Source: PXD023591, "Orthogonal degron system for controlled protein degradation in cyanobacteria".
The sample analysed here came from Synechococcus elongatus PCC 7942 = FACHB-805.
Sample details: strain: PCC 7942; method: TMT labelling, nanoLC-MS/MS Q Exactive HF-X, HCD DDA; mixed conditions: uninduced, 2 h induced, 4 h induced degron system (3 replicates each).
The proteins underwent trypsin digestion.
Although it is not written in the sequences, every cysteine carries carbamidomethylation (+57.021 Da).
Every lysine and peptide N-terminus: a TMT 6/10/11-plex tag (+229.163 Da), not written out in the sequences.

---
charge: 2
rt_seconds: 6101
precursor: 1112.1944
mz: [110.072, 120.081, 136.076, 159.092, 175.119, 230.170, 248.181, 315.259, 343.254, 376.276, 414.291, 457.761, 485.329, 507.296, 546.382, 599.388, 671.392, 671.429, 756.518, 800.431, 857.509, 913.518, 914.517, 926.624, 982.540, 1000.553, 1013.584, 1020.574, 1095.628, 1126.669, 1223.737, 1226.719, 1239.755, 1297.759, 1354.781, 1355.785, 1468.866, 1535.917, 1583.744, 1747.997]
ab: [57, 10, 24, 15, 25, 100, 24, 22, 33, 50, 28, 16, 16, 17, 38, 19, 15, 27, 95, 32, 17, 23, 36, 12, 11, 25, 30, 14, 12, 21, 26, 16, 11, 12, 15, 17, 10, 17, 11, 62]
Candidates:
* IAAGEEISLLAGIPIGIK | 0.99
Mods: only the fixed ones; Elemental formula: C97[13C]8H181N21[15N]2O28; Calculated monoisotopic mass: 2222.3656 Da; Error: +3.9 ppm; Explained intensity: 54%; Measured neutral mass: 2222.374 Da; Stretches of unproven order: G4-E5, P14-I15, G16-I17
Ions assigned: y1 (376.276); y3 (546.382); y5 (756.518); y7 (926.624); b1 (343.254); b2 (414.291); b3 (485.329); b5 (671.392); b6 (800.431); b7 (913.518); b8 (1000.553); b10 (1226.719); b11 (1297.759); b12 (1354.781); b8-H2O (982.540); b9-H2O (1095.628); a1 (315.259); whole tag (230.170); b12 13C (1355.785)